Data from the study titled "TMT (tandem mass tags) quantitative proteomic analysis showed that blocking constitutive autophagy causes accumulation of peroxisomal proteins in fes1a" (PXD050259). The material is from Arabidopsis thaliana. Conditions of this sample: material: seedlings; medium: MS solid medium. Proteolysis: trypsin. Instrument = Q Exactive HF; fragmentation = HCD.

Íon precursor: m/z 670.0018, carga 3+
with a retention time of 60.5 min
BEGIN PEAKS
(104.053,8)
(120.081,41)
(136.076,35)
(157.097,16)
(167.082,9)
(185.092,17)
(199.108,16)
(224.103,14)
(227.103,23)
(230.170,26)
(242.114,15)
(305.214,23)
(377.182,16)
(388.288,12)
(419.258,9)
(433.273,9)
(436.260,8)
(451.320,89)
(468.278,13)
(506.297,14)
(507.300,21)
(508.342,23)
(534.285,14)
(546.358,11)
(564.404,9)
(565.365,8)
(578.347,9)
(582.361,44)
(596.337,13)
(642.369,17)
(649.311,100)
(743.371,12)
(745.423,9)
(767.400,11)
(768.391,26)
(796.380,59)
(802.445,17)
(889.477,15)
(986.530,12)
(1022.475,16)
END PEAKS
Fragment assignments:
  104.053 imm M
  120.081 imm F
  136.076 imm Y
  157.097 int. PS-CO
  167.082 int. PS-H2O
  185.092 int. PS
  199.108 int. PE-CO
  224.103 int. PSG-H2O
  227.103 int. PE
  242.114 int. PSG
  305.214 intact tag
  419.258 b1
  451.320 y1
  534.285 b2
  582.361 y2
  649.311 b3
  745.423 y3
  796.380 b4
  802.445 y4
  889.477 y5
  986.530 y6
  1022.475 b6
Ranked matches:
  [+304.2071]-NDDFPEPSGYMK[+304.2071] [0.99]
Chemical formula: C77[13C]14H136N16[15N]4O28S
Theoretical neutral mass: 2006.9905 Da
Precursor error: -3.4 ppm
Stretches of unproven order: P5-E6